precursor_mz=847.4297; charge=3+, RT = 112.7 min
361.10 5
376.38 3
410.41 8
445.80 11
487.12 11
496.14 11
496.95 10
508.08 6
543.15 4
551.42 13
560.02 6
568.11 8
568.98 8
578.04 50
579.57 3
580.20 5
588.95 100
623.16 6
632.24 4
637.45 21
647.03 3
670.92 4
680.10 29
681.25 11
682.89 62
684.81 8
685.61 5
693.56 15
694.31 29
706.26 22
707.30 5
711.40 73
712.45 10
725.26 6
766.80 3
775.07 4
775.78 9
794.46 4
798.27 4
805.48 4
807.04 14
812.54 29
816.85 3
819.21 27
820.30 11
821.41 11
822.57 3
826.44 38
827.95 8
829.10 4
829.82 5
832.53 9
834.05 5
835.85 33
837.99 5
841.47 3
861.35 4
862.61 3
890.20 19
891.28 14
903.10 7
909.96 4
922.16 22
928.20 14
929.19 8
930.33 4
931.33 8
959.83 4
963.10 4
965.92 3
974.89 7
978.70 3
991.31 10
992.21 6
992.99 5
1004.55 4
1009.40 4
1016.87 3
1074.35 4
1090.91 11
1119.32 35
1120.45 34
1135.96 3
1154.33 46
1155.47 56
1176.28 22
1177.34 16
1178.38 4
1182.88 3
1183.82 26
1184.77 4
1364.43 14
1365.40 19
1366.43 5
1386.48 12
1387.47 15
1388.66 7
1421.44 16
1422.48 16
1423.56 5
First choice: (tmt)-QNAYIATQGPLPETFGDFWR 0.99
Modified residues: a TMT 6/10/11-plex tag on the N-terminus
Formula: C115[13C]4H171N28[15N]O33
Calculated mass: 2539.2699 Da
Share of listed intensity explained: 49%
Bonds covered: 15 of 19
Protein match: Receptor-type tyrosine-protein phosphatase S (Ptprs, B0V2N1)
Position in protein: 1417-1436
Organism: Mus musculus
Residues whose order the peaks leave open: Q1-A3, P12-E13, T14-F15
Marked peaks:
| m/z | ion |
|---|---|
| 361.10 | y2 +WR |
| 508.08 | y3 +F |
| 623.16 | y4 +D |
| 680.10 | y5 +G |
| 928.20 | y7 +TF |
| 1154.33 | y9 +PE |
| 578.04 | y9²⁺ |
| 1364.43 | y11 +PL |
| 682.89 | y11²⁺ |
| 1421.44 | y12 +G |
| 711.40 | y12²⁺ |
| 775.78 | y13²⁺ +Q |
| 861.35 | y15²⁺ +AT |
| 543.15 | b3 +(tmt)-QNA |
| 706.26 | b4 +Y |
| 819.21 | b5 +I |
| 890.20 | b6 +A |
| 991.31 | b7 +T |
| 1119.32 | b8 +Q |
| 1176.28 | b9 +G |
| 637.45 | b10²⁺ +P |
| 1386.48 | b11 +L |
| 693.56 | b11²⁺ |
| 807.04 | b13²⁺ +PE |
| 931.33 | b15²⁺ +TF |
| 1016.87 | b17²⁺ +GD |
| 1090.91 | b18²⁺ +F |
| 1183.82 | b19²⁺ +W |
| 681.25 | y5 13C |
| 707.30 | b4 13C |
| 820.30 | b5 13C |
| 929.19 | y7 13C |
| 992.21 | b7 13C |
| 1177.34 | b9 13C |
| 1422.48 | y12 13C |

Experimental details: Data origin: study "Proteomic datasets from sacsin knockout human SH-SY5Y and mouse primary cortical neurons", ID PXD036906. Sampled organism(s): Mus musculus. The proteins had been digested by trypsin. Fragmentation | CID. Fragment m/z values are accurate only to about 0.5.